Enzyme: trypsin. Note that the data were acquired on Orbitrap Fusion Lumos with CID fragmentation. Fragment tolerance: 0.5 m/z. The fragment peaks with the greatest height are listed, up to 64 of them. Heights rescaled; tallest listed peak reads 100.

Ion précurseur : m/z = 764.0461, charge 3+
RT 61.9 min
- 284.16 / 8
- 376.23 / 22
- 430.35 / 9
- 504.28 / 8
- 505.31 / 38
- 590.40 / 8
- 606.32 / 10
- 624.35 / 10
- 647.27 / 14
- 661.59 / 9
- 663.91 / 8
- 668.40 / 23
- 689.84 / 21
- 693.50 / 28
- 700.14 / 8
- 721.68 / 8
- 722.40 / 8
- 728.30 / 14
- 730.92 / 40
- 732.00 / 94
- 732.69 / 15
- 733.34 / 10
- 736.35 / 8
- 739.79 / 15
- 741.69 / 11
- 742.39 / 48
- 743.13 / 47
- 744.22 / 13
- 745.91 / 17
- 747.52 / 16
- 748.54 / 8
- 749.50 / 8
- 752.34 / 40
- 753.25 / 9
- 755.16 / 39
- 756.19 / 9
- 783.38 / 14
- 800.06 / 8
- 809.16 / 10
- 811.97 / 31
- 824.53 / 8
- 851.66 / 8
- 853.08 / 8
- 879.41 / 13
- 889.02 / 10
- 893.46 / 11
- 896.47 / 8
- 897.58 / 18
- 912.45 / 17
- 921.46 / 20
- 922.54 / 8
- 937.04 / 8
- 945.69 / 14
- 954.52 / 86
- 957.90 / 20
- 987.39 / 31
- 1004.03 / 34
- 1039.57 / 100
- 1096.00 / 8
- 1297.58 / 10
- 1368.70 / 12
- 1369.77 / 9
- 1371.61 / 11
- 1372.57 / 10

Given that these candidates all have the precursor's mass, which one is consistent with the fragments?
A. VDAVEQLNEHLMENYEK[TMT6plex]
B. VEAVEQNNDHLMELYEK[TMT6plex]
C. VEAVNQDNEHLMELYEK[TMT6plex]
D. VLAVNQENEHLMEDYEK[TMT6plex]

Answer: D

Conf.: 99%
What each peak is: 284.16 = b3 | 376.23 = y1 | 505.31 = y2 | 624.35 = b11++ | 647.27 = y8++ | 668.40 = y3 | 689.84 = b12++ | 693.50 = y15+++ | 736.35 = b7-H2O | 783.38 = y4 | 811.97 = b14++ | 824.53 = y11-H2O++ | 893.46 = b15++ | 897.58 = y12++ | 912.45 = y5 | 954.52 = y13++ | 957.90 = b16++ | 1004.03 = y14++ | 1039.57 = y15++ | 1096.00 = y16++